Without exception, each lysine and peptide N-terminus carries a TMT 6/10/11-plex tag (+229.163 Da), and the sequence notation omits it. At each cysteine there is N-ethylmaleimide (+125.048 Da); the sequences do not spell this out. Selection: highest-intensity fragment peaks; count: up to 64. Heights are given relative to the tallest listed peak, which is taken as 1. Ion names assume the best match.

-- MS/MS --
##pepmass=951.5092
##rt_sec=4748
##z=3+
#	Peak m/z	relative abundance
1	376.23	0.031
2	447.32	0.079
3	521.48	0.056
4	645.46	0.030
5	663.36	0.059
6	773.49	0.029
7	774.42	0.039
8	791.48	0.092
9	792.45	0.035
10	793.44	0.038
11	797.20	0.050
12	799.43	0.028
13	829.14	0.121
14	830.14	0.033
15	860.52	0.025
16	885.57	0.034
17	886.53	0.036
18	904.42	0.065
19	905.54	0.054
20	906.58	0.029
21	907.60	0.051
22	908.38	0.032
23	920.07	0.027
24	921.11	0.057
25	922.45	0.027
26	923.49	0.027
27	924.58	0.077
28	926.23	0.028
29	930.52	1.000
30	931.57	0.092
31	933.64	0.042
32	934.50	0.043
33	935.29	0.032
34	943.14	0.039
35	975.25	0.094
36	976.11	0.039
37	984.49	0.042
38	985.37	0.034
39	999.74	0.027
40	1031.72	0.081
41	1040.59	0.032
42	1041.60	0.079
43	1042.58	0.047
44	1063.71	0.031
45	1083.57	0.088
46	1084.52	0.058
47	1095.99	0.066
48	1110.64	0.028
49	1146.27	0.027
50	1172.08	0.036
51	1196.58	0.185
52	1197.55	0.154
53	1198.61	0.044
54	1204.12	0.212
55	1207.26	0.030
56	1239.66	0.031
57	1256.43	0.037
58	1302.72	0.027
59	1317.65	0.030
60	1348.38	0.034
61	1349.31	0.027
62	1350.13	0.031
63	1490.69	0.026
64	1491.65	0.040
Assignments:
b(8): 1196.58
b(8) M+1: 1197.55
y(12) 2+: 829.14
b(14) 2+: 975.25
y(5): 791.48
b(7): 1083.57
b(15) 2+: 1031.72
y(7): 1041.60
y(2): 447.32
y(4): 663.36
b(7) M+1: 1084.52
y(7) M+1: 1042.58
b(6): 984.49
y(5)-NH3: 774.42
y(6)-H2O: 886.53
y(5) M+1: 792.45
y(13) 2+: 885.57
y(1): 376.23
y(4)-H2O: 645.46
y(5)-H2O: 773.49
b(4): 799.43
b(17) 2+: 1146.27
Match: LVCEGQVLPEM(ox)EIHLQTDAK (prob. 99%)
Chemical formula: C119[13C]8H208N28[15N]2O39S2 | Precursor mass error: +6.7 ppm | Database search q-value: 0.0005 | From protein: Heat shock protein 75 kDa, mitochondrial (Trap1, Q9CQN1) | Residues: 133-152

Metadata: Organism(s): Mus musculus. Proteins were cut into peptides with trypsin. Spectra were acquired by CID fragmentation; the instrument was LTQ Orbitrap Velos. Fragment tolerance: 0.5 m/z.